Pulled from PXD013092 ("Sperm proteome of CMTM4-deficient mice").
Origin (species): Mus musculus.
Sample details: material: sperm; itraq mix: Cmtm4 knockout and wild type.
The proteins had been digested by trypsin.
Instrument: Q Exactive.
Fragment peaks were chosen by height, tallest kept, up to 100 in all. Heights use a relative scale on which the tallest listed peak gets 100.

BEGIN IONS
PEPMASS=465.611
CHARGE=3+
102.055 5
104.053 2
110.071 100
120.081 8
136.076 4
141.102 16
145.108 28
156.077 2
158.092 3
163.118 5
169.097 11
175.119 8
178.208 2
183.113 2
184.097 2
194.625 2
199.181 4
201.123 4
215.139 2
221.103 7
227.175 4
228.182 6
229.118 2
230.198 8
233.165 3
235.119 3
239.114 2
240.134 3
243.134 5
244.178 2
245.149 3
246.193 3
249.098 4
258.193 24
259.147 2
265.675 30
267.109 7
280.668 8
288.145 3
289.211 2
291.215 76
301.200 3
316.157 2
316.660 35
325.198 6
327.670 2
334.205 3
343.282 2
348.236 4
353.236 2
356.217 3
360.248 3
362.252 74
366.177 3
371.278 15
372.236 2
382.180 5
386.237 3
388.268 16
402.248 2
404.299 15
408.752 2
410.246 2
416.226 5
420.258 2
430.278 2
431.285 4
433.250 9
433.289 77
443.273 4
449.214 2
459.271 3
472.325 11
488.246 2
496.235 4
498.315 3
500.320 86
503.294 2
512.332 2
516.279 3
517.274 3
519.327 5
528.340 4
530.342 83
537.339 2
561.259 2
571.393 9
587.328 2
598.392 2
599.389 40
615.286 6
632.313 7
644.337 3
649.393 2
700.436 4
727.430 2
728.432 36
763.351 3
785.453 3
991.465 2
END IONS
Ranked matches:
- [+144.1021]-LLEVEHPAAK[+144.1021] - confident
PTMs: an iTRAQ 4-plex tag on the N-terminus and an iTRAQ 4-plex tag on K10
Chemical formula: C58[13C]6H107N15[15N]2O17
Calculated mass: 1393.8173 Da
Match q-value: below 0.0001
Source protein: T-complex protein 1 subunit alpha (Tcp1, P11983)
Residues: 64-73
Organism: Mus musculus
Observed mass: 1393.811 Da
Ion assignments: 110.07 (imm. H), 500.32 (b3), 530.34 (y4), 433.29 (y3), 291.22 (y1), 362.25 (y2), 599.39 (b4), 728.43 (b5), 265.68 (y4^2), 145.11 (cleaved tag), 258.19 (b1), 141.10 (PA-CO internal), 371.28 (b2), 472.33 (a3), 169.10 (PA internal), 433.25 (b6^2), 571.39 (a4), 230.20 (a1), 267.11 (EH internal), 243.13 (LE internal), 102.06 (imm. E), 249.10 (EH-H2O internal), 700.44 (a5), 201.12 (EV-CO internal), 240.13 (PAA internal), 235.12 (HP internal), 366.18 (VEH internal), 334.21 (y5^2), 512.33 (y4-H2O), 229.12 (EV internal), 215.14 (LE-CO internal), 343.28 (a2), 239.11 (EH-CO internal)